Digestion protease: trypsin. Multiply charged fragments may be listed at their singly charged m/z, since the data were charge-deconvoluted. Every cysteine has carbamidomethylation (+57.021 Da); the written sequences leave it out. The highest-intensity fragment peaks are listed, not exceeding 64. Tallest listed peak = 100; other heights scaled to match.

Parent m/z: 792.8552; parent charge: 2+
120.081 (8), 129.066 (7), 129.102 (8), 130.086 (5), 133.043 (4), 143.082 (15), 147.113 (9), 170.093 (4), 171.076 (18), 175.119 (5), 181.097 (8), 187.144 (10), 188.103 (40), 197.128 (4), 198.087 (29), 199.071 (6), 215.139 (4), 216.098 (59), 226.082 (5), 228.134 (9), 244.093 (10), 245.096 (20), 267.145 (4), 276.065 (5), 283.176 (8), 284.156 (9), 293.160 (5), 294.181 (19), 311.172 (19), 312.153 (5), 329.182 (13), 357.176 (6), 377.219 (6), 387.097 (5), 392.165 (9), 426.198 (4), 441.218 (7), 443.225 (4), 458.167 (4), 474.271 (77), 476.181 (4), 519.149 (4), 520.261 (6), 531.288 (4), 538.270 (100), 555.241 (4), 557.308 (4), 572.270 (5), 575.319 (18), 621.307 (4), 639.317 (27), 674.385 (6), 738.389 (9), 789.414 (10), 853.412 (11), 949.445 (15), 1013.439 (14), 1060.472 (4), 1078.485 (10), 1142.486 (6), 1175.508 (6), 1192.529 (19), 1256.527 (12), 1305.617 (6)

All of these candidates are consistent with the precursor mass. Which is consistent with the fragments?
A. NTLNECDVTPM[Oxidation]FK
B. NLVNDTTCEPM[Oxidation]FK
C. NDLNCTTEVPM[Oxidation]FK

Option: A; peptide: NTLNECDVTPM[Oxidation]FK.

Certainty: secure, 99%
Marked peaks: 120.08 = imm(F) | 129.10 = y1-H2O | 130.09 = y1-NH3 | 133.04 = imm(C(cam)) | 147.11 = y1 | 187.14 = int(TL-CO) | 188.10 = a2 | 197.13 = int(TL-H2O) | 198.09 = b2-H2O | 199.07 = b2-NH3 | 215.14 = int(TL) | 216.10 = b2 | 226.08 = int(NE-H2O) | 228.13 = int(LN) | 244.09 = int(NE) | 245.10 = int(PM[Oxidation]) | 276.07 = int(CD) | 294.18 = y2 | 311.17 = b3-H2O | 312.15 = b3-NH3 | 329.18 = b3 | 357.18 = int(LNE) | 377.22 = y3-CH4SO | 392.17 = int(PM[Oxidation]F) | 426.20 = b4-NH3 | 441.22 = y3 | 443.23 = b4 | 474.27 = y4-CH4SO | 476.18 = int(CDVT) | 519.15 = int(NECD) | 520.26 = y4-H2O | 538.27 = y4 | 555.24 = b5-NH3 | 572.27 = b5 | 575.32 = y5-CH4SO | 621.31 = y5-H2O | 639.32 = y5 | 674.39 = y6-CH4SO | 738.39 = y6 | 789.41 = y7-CH4SO | 853.41 = y7 | 949.45 = y8-CH4SO | 1013.44 = y8 | 1078.49 = y9-CH4SO | 1142.49 = y9 | 1192.53 = y10-CH4SO | 1256.53 = y10 | 1305.62 = y11-CH4SO